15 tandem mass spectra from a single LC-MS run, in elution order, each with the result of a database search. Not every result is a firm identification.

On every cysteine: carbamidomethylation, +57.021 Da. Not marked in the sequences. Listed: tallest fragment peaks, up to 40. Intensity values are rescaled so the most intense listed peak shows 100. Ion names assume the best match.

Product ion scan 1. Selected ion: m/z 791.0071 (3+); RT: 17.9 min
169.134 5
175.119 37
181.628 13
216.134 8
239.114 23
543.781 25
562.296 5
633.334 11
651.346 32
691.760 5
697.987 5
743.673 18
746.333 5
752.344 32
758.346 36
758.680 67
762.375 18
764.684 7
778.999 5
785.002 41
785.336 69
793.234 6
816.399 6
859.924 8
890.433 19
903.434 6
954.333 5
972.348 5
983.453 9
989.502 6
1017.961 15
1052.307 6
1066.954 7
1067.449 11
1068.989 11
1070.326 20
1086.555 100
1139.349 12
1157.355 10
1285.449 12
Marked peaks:
y10 1086.555
parent-NH3^3+ 785.336
parent-H3PO4^3+ iso1 758.680
parent-H2O^3+ 785.002
y1 175.119
parent-H3PO4^3+ 758.346
y12^2+ 651.346
y10^2+ 543.781
b2 239.114
b10 1070.326
y8 890.433
y7 762.375
y20-H3PO4^2+ 1017.961
b11-H2O 1139.349
b12 1285.449
y6 633.334
y20^2+ iso1 1067.449
b11 1157.355
y19^2+ 983.453
y17^2+ 859.924
int. SK 216.134
y20^2+ 1066.954
y18^2+ 903.434
y9 989.502
b7-H2O 793.234
b10-H2O 1052.307
y16^2+ 816.399
b10-H3PO4 972.348
b13^2+ 691.760
y5 562.296
First choice: HTS[Phospho]CSSAGSDSKPVQEASNVSR
Reliability: probable

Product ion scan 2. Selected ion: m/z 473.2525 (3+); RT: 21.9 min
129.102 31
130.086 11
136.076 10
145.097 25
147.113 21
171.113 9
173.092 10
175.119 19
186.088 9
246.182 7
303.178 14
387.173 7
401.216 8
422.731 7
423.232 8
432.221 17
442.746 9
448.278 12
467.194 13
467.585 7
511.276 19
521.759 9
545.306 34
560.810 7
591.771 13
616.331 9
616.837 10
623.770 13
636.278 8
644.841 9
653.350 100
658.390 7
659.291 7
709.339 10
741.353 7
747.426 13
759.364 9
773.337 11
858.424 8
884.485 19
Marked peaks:
y4 545.306
y1 175.119
y3 432.221
y2 303.178
b6 759.364
y5 658.390
b6-H2O 741.353
First choice: KREDETILEQR with an M+1 precursor
Reliability: probable

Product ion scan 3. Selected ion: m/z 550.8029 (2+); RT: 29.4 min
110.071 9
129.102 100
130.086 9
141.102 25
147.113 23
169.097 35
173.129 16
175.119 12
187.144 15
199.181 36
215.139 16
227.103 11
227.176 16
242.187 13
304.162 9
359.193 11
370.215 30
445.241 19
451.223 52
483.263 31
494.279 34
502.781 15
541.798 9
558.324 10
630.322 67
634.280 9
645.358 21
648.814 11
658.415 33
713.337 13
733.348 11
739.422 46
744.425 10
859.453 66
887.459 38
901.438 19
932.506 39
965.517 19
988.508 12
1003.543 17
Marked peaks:
y1-H2O 129.102
y10 932.506
b2 169.097
a2 141.102
y1 147.113
y7 645.358
y5 445.241
y11 1003.543
int. ASTV 359.193
y8 744.425
y6 558.324
parent-H2O^2+ 541.798
y1-NH3 130.086
First choice: PASTVSLGPSGK
Reliability: confident

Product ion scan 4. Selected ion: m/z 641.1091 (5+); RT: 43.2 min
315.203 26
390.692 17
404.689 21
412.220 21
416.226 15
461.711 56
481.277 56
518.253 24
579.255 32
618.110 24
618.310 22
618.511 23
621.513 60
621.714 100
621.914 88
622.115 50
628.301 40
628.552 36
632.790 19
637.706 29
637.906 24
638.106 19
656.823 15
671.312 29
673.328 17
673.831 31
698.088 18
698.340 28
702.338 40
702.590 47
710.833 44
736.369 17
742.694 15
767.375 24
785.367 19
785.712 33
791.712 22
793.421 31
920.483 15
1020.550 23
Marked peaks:
parent-H3PO4^5+ iso1 621.714
parent-H3PO4^5+ iso2 621.914
parent-H3PO4^5+ 621.513
b8^2+ 461.711
y5-H3PO4 481.277
parent-H3PO4^5+ iso3 622.115
b14^2+ 710.833
y5 579.255
parent-NH3^5+ 637.706
b6 671.312
y3 315.203
parent-NH3^5+ iso1 637.906
b9^2+ 518.253
b15^2+ 767.375
b23^3+ 791.712
b7^2+ 404.689
parent-NH3^5+ iso2 638.106
b12^2+ 632.790
y14-H3PO4^2+ 736.369
y18-H3PO4^2+ 920.483
First choice: RPSTNDHNLGDGVGLVHSNTATEHIPS[Phospho]PAK
Reliability: probable

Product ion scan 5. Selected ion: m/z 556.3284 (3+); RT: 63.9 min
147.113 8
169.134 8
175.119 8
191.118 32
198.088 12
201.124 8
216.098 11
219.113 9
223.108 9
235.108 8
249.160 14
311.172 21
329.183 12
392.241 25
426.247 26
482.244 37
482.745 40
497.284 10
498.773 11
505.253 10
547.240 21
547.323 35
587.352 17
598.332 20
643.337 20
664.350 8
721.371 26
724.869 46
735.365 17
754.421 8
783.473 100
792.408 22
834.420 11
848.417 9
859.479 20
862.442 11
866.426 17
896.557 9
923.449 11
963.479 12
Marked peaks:
y4 426.247
y6 598.332
y5 497.284
y8 754.421
y1 175.119
First choice: AKPVVSFIAGVTAPPGR
Reliability: probable

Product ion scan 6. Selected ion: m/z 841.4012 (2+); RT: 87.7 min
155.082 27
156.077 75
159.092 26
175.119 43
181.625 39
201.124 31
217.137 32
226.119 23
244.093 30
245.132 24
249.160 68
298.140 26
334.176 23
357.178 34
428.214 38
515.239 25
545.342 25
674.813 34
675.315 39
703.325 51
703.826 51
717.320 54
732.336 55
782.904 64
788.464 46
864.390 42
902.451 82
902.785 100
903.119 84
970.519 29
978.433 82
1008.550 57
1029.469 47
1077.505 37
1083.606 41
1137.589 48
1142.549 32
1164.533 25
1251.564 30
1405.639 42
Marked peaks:
y8 978.433
y1 156.077
a2 249.160
y6 717.320
y13^2+ iso1 703.826
y13^2+ 703.325
y13 1405.639
y7 864.390
y12^2+ iso1 675.315
y9 1077.505
y12^2+ 674.813
y11 1251.564
y10 1164.533
b3 334.176
First choice: LYGPSSVNFAEDFVH
Reliability: confident

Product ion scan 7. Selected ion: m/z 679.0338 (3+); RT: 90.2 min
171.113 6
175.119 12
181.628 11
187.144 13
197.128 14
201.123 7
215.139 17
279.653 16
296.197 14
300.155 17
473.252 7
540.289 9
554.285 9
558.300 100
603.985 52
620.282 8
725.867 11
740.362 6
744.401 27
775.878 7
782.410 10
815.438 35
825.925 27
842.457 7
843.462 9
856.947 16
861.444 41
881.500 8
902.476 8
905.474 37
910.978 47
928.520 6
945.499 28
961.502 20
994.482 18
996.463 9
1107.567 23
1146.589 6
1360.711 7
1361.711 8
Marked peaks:
y5 558.300
y18^2+ 910.978
y17^2+ 861.444
y8 815.438
y16^2+ 825.925
y7 744.401
b11 1107.567
y19^2+ 961.502
b10 994.482
b2 215.139
y5^2+ 279.653
b2-H2O 197.128
b3-H2O 296.197
a2 187.144
y1 175.119
y14^2+ 725.867
y15^2+ 782.410
y5-H2O 540.289
b14-H2O iso1 1361.711
b14-H2O 1360.711
int. TV 201.123
y9 928.520
int. VA 171.113
First choice: ITVASLDASNLLASVPASQR with a sodium ion in place of a proton (+21.982 Da); the site is not settled
Reliability: probable

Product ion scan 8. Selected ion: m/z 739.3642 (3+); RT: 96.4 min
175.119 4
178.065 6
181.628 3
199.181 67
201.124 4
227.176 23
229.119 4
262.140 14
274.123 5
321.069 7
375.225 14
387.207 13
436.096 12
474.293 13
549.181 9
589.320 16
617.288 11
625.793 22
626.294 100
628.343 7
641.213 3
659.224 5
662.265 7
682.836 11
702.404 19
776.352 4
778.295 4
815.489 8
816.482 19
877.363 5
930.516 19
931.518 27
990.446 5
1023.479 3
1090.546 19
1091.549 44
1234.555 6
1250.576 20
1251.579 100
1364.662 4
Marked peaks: nothing assigned
First choice: none found

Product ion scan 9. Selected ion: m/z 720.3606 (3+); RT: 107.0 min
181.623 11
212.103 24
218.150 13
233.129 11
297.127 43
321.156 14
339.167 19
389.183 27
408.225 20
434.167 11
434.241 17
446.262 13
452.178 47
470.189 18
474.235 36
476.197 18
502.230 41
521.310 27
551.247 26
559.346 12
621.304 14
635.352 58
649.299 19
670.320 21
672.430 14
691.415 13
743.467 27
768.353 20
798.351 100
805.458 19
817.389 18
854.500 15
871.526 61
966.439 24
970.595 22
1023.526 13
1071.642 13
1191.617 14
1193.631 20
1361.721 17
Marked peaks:
y7 798.351
int. PNPVIN 635.352
y2 297.127
int. PPSGY 502.230
int. PYQ 389.183
int. PNPVI 521.310
y9 966.439
int. VPNP 408.225
b11 1193.631
int. PPSG 339.167
b8 805.458
int. PPSGYF 649.299
b13 1361.721
b7 691.415
First choice: AVPNPVINPYQPAPPSGYFM
Reliability: probable

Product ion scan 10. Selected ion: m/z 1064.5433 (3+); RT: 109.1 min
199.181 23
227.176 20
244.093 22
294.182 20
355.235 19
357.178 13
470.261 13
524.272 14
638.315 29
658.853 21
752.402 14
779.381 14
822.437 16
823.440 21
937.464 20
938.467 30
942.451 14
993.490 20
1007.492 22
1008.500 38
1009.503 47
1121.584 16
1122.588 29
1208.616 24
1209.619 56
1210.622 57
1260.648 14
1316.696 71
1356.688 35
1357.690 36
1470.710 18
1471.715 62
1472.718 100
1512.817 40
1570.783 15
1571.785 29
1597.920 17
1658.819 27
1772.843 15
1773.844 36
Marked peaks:
y12 1316.696
y14 1512.817
y9 1007.492
y12^2+ 658.853
b10 993.490
b13 1260.648
y7 779.381
First choice: AAPDPVLEAEPVAFGSQPVPLVLDNGSFQAR
Reliability: possible

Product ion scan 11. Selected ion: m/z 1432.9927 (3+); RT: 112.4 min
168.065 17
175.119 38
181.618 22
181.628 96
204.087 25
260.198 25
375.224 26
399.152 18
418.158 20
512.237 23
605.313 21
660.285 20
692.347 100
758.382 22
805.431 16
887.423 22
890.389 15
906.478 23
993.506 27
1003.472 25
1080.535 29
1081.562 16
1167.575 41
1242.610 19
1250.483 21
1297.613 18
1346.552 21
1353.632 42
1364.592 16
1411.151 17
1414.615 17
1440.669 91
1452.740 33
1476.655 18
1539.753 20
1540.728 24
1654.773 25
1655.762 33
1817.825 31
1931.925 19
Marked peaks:
y6 692.347
y14 1440.669
y13 1353.632
y11 1167.575
y16 iso1 1655.762
y17 1817.825
y10 1080.535
y9 993.506
y3 375.224
y16 1654.773
y2 260.198
y8 906.478
b12 1250.483
y5 605.313
b13-NH3 1346.552
b4 418.158
y15 1539.753
b6 660.285
int. GPED 399.152
b14 1476.655
y7 805.431
First choice: NTSDIEESADGMILGPEDLSYQIYDVSGESSSTISTEDLK with an M+1 precursor
Reliability: probable

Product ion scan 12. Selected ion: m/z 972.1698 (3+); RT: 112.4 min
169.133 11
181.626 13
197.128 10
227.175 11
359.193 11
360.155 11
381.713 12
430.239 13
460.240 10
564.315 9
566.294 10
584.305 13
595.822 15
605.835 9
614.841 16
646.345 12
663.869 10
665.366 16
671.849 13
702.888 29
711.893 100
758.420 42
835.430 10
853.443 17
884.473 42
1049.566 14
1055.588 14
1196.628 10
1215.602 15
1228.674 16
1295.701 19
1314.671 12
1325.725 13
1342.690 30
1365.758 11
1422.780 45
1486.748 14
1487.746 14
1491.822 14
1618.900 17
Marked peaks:
y8 884.473
y12 1342.690
b11 1215.602
y14 iso1 1487.746
y14 1486.748
y12^2+ 671.849
b12 1314.671
y3 359.193
int. PFD 360.155
b2 227.175
y4 460.240
First choice: LLVQFQDEGGQVLGSPFDVPVDITPDK with an M+1 precursor
Reliability: probable

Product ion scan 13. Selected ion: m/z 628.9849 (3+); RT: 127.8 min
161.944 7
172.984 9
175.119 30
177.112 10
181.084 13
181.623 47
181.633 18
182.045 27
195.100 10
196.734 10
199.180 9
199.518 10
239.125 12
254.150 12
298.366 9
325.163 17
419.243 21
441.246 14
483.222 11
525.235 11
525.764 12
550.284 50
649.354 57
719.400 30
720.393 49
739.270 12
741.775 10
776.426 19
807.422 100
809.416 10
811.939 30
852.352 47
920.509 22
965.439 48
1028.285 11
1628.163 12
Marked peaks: nothing assigned
First choice: no peptide assigned

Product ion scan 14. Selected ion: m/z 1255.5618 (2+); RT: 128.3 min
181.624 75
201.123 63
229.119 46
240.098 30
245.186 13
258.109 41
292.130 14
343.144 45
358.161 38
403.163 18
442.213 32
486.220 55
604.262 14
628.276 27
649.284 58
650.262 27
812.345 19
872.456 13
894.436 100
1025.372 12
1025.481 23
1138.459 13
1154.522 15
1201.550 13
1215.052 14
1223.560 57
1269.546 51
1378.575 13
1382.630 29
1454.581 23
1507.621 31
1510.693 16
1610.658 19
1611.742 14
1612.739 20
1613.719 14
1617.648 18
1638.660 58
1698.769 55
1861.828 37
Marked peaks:
a2 201.123
b13 1638.660
b5 649.284
b10-H2O 1223.560
y15 1698.769
b4 486.220
y11 1269.546
b2 229.119
int. PMN 343.144
int. EQ 258.109
b3 358.161
y16 1861.828
int. PMNV 442.213
b12 1507.621
int. EQ-H2O 240.098
y12 1382.630
int. PMNVAD 628.276
y14 iso1 1612.739
b6 812.345
a13 1610.658
y13 1510.693
y10 1154.522
int. QY 292.130
y14 1611.742
y8 872.456
y2 245.186
First choice: DIEQYYSTQIDEMPMNVADLI with a sodium ion in place of a proton (+21.982 Da) (unlocalised)
Reliability: probable

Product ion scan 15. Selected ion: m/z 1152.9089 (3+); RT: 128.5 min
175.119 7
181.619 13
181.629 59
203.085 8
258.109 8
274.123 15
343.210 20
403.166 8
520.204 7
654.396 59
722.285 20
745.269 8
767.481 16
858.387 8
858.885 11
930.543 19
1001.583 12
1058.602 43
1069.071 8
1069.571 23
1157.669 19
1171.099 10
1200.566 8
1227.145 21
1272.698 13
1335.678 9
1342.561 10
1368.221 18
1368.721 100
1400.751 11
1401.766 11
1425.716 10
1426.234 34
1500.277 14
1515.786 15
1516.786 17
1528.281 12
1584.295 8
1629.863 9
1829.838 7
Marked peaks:
y6 654.396
y10 1058.602
b7 722.285
y3 343.210
y11 1157.669
y8 930.543
y25^2+ 1368.221
y14 iso1 1516.786
y7 767.481
y14 1515.786
b3 274.123
y12 1272.698
y9 1001.583
y13 iso1 1401.766
y13 1400.751
b13 1342.561
b4 403.166
int. AEG 258.109
b2 203.085
y1 175.119
First choice: MAAEGFDPSVLSDPLYILDQDVGAYLPLTPAR with a sodium ion in place of a proton (+21.982 Da) (unlocalised)
Reliability: probable

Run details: The biological source of the sample is Cricetulus griseus. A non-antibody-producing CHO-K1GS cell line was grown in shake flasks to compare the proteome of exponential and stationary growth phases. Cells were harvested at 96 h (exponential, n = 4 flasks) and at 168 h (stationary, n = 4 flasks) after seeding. The sample: strain: CHO-K1GS (non-antibody producing); material: cell pellet; medium: CD FortiCHO with 4 mM L-glutamine; treatment: cycloheximide before harvest; dose: 100 µg/ml for 5 min; time: 96 h (exponential phase). The enzyme used for digestion was trypsin. The measurements used Orbitrap Eclipse as the mass spectrometer and HCD for fragmentation.